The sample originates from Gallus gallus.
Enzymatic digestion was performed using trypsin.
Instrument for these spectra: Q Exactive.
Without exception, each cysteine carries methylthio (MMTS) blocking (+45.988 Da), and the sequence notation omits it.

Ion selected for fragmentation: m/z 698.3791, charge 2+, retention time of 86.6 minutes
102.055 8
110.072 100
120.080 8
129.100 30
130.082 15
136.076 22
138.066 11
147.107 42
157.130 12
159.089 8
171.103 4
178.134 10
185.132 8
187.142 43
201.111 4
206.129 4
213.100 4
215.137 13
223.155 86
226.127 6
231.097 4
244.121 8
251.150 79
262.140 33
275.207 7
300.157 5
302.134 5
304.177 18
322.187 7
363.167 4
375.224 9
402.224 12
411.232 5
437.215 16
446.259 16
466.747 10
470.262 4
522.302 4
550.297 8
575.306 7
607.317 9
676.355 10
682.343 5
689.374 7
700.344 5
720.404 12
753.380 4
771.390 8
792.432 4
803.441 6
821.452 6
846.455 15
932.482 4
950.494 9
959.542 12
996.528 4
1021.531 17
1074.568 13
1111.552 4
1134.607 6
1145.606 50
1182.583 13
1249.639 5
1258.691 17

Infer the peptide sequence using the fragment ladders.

Converting the precursor at m/z 698.3791 (2+) to neutral mass gives 1394.744 Da.

Reading the y ions from the C-terminus, with water plus a proton (19.018) as the start:
y2 262.140: +243.122 = a gap, perhaps D + K, or R + S
y3 375.224: +113.084 = L/I
y4 446.259: +71.035 = A
y5 575.306: +129.047 = E
y6 676.355: +101.049 = T
y8 846.455: +170.100 = a gap, perhaps A + V, or G + L/I
y9 959.542: +113.087 = L/I
y10 1074.568: +115.026 = D
y11 1145.606: +71.038 = A
y12 1258.691: +113.085 = L/I
Last y -> MH+ (whole peptide): 137.06 = H

b ladder, read from the N-terminal end, beginning with a proton (1.007):
b2 251.150: +250.143 = a gap, perhaps H + L/I
b3 322.187: +71.037 = A
b4 437.215: +115.028 = D
b5 550.297: +113.082 = L/I
b6 607.317: +57.020 = G
b7 720.404: +113.087 = L/I
b8 821.452: +101.048 = T
b9 950.494: +129.042 = E
b10 1021.531: +71.037 = A
b11 1134.607: +113.076 = L/I
b12 1249.639: +115.032 = D
What is left from the last b ion to MH+ less water: 128.10 = K

Peptide: HLADLGLTEAIDK | calculated mass: 1394.741 Da. Telling L from I takes more than these masses.

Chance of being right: 99%
Fragment matches: 102.06 imm. E, 110.07 imm. H, 187.14 int LT-28, 215.14 int LT, 223.16 a_2, 231.10 int TE, 251.15 b_2, 262.14 y_2, 300.16 int LAD, 302.13 int TEA, 304.18 b_3-18, 322.19 b_3, 375.22 y_3, 402.22 b_8-18^2, 411.23 b_8^2, 437.22 b_4, 446.26 y_4, 466.75 b_9-18^2, 522.30 a_5, 550.30 b_5, 575.31 y_5, 607.32 b_6, 676.36 y_6, 689.37 p-18^2, 720.40 b_7, 803.44 b_8-18, 821.45 b_8, 846.46 y_8, 932.48 b_9-18, 950.49 b_9, 959.54 y_9, 1021.53 b_10, 1074.57 y_10, 1134.61 b_11, 1145.61 y_11, 1249.64 b_12, 1258.69 y_12